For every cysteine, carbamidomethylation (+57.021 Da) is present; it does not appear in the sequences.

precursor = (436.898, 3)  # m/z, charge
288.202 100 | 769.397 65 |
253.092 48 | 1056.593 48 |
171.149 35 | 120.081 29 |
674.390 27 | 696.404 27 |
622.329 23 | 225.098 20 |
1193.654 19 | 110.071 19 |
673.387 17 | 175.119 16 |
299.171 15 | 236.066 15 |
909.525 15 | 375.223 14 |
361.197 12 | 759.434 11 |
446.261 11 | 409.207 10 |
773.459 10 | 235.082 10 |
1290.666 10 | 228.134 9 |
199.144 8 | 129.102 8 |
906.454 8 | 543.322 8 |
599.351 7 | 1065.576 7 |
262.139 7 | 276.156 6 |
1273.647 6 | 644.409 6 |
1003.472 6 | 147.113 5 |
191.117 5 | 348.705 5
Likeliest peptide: DHFGRPPVDIR (0.99)
Modifications: none; Cleavages seen: 8 of 10; Neutral mass: 1307.672 Da
Fragment annotation: H immonium (110.071), F immonium (120.081), y1+ (175.119), a2+ (225.098), b2-H2O+ (235.082), b2+ (253.092), y2+ (288.202), y6++ (348.705), internal-FGR (361.197), internal-PPVD (409.207), y8-H2O++ (446.261), y5+ (599.351), y6+ (696.404), b8+ (906.454), y8+ (909.525), b9-H2O+ (1003.472), y9+ (1056.593), y10+ (1193.654)

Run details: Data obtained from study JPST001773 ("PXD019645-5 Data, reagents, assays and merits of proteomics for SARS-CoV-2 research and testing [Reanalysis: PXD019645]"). Protease used: trypsin. The experiment used Orbitrap Fusion Lumos as its mass spectrometer.